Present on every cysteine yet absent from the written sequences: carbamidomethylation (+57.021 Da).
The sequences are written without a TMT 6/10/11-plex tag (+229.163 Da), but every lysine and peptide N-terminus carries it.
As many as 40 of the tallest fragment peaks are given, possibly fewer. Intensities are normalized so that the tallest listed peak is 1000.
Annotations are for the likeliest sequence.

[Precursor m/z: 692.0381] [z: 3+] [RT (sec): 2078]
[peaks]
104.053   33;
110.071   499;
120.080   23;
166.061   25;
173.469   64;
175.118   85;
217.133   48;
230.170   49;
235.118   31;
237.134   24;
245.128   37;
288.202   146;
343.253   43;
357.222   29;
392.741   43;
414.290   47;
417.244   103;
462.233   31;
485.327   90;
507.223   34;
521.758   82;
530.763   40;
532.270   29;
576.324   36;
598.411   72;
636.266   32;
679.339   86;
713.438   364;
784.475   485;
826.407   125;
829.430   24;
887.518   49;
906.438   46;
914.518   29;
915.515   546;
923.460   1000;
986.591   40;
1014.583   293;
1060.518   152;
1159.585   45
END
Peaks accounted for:
| m/z | ion |
|---|---|
| 175.118 | y1 +R |
| 288.202 | y2 +L |
| 417.244 | y3 +E |
| 532.270 | y4 +D |
| 679.339 | y5 +F |
| 826.407 | y6 +F |
| 923.460 | y7 +P |
| 462.233 | y7^2+ |
| 1060.518 | y8 +H |
| 530.763 | y8^2+ |
| 1159.585 | y9 +V |
| 343.253 | b1 +L |
| 414.290 | b2 +A |
| 485.327 | b3 +A |
| 598.411 | b4 +I |
| 713.438 | b5 +D |
| 784.475 | b6 +A |
| 915.515 | b7 +M |
| 1014.583 | b8 +V |
| 576.324 | b9^2+ +H |
| 829.430 | b13^2+ |
| 906.438 | y7-17 |
| 521.758 | y8-18^2+ |
| 887.518 | a7 |
| 986.591 | a8 |
| 217.133 | int(PF-28) |
| 235.118 | int(HP) |
| 237.134 | int(VH) |
| 245.128 | int(PF) |
| 507.223 | int(PFFD) |
| 636.266 | int(PFFDE) |
| 104.053 | imm(M) |
| 110.071 | imm(H) |
| 120.080 | imm(F) |
| 230.170 | tag ion |
ID: LAAIDAMVHPFFDELR
Assignment confidence: 99%
Alternative assignments: nothing close
Monoisotopic mass: 2073.0920 Da; Precursor mass error: +0.2 ppm; Bonds covered: 15 of 15; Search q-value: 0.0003; Protein match: Glycogen synthase kinase 3-like protein (CTHT_0061960, G0SE04); Protein positions: 307-322

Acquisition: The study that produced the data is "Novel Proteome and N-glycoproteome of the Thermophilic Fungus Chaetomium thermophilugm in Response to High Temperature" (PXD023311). The sample material stems from Thermochaetoides thermophila. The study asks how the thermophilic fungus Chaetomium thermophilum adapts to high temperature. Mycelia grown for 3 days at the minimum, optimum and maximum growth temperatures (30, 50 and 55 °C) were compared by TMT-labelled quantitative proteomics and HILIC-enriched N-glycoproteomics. Proteins were proteolysed with trypsin. Instrument and fragmentation method: Q Exactive Plus, HCD.